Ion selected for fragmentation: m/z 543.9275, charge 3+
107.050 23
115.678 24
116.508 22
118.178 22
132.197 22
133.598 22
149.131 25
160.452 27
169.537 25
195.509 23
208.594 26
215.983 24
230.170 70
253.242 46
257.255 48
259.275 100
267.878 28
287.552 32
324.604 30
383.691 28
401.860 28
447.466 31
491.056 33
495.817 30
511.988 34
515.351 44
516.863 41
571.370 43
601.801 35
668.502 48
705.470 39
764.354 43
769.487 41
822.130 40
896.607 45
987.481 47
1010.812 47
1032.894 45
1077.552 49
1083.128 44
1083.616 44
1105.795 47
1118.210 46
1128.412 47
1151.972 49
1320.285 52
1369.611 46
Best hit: (ac)-MEIHSSSLEWNVR
Probability: 60%
Not ruled out: something unlisted (prob. 40%)
Measured neutral mass: 1628.761 Da
Marked peaks: y9 (1077.552)

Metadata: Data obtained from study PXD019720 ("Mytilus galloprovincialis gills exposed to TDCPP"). Sample source (organism): Mytilus galloprovincialis. The sample: run type: fraction series; material: gills; mixed conditions: control, solvent control (acetone) and TDCPP 10 µg/L at 7 and 28 days; extract: high pH reversed-phase peptide fraction; fraction: fraction 3. The peptides result from digestion with trypsin. For these measurements the instrument was LTQ Orbitrap Elite.